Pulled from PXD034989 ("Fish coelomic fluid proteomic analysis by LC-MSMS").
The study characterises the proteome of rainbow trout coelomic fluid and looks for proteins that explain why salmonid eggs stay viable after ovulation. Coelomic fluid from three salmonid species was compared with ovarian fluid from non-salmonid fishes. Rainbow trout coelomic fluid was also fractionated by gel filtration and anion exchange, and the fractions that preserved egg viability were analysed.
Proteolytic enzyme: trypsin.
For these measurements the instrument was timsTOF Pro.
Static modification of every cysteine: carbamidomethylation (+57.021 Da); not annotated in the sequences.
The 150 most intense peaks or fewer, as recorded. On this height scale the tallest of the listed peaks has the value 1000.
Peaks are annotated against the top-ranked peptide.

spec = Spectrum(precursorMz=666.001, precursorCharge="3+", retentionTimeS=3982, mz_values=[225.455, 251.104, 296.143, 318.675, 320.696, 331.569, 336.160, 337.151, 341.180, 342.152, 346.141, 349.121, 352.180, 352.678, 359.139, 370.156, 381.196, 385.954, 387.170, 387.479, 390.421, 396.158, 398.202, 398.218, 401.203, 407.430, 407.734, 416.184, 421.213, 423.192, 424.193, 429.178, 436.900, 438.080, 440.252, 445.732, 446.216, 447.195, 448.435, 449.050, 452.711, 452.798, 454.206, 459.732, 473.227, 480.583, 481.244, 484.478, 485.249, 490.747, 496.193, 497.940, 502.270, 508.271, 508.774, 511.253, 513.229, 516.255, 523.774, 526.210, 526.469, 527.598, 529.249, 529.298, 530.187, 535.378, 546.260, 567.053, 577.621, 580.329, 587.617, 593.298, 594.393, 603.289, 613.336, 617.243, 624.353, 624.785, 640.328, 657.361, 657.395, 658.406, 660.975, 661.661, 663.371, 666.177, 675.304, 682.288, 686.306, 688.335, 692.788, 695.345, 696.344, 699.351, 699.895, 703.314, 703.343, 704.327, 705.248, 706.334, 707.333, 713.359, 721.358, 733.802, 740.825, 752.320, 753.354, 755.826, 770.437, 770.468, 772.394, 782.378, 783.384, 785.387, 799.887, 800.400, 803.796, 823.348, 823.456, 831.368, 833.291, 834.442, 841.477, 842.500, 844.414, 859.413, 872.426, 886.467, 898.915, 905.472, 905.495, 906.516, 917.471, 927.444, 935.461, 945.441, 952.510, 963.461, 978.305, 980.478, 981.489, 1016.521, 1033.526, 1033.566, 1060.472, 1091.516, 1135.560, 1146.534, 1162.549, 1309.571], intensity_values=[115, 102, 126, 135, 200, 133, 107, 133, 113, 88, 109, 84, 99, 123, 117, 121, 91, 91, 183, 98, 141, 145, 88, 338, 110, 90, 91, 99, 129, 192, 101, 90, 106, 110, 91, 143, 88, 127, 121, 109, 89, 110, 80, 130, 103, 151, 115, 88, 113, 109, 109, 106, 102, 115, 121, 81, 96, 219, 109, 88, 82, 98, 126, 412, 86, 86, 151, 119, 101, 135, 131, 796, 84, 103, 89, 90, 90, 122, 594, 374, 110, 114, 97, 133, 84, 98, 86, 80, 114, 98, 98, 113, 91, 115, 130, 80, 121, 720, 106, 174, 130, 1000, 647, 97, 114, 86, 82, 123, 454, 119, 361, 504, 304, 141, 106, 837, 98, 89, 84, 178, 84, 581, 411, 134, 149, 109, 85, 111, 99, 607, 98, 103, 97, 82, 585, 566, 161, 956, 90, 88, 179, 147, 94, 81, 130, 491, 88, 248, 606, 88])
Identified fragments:
int SY: 251.104
y6-H2O²⁺: 352.180
b3: 398.218
y3: 423.192
y3 isotope: 424.193
b8-H2O²⁺: 473.227
b4: 485.249
y9-H2O²⁺: 508.271
y9-H2O²⁺ isotope: 508.774
y5-CH4SO: 529.298
b9²⁺: 546.260
b5-H2O: 580.329
y5: 593.298
y6-CH4SO: 657.361
b6-H2O: 695.345
b6-H2O isotope: 696.344
y6-H2O: 703.343
y6-NH3: 704.327
b6: 713.359
y6: 721.358
y7-CH4SO: 770.437
a7: 772.394
b7-H2O: 782.378
b7-H2O isotope: 783.384
y14²⁺: 799.887
b7: 800.400
y7: 834.442
y8-CH4SO: 841.477
y15-H2O²⁺: 859.413
y8: 905.472
a8: 935.461
b8-H2O: 945.441
b8: 963.461
y9-NH3: 1016.521
y9: 1033.526
b9: 1091.516
b10: 1162.549
Peptide matches:
- FLHSLDSYQALQGLM[+15.9949]EK (confidence 0.99)
Molecular formula: C89H138N22O28S; Intensity explained: 51%; Bonds covered: 10 of 16; Order not shown by the fragments: F1-H3, L5-D6, G13-L14, M15-K17